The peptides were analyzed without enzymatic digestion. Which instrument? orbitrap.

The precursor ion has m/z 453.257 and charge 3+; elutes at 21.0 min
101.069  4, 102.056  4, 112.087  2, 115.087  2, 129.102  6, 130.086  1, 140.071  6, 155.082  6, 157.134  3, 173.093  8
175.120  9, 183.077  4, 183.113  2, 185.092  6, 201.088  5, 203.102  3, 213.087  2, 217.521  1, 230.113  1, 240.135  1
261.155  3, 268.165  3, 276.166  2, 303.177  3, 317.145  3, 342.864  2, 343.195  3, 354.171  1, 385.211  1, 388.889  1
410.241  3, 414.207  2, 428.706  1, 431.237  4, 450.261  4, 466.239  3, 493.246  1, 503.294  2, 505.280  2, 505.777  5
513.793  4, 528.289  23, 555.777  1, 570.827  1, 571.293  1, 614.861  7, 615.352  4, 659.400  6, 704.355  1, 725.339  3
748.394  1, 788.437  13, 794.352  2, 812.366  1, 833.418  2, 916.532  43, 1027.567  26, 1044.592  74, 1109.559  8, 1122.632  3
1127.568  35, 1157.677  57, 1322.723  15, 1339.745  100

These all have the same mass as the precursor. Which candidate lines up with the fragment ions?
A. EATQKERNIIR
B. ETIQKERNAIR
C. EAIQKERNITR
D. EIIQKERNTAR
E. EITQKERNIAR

Option C. Count the b and y ions that match: 4 for A, 2 for B, 10 for C, 2 for D and 2 for E.

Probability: 99%
Peak annotations:
175.120 → y1
276.166 → y2
503.294 → y4
659.400 → y5
788.437 → y6
916.532 → y7
1044.592 → y8
1157.677 → y9
614.861 → y10^2+
410.241 → y10^3+
201.088 → b2
450.261 → y7-NH3^2+
1027.567 → y8-NH3
513.793 → y8-H2O^2+
570.827 → y9-NH3^2+
183.077 → b2-H2O
102.056 → a1
173.093 → a2
528.289 → internal KERN
112.087 → Imm-R-NH3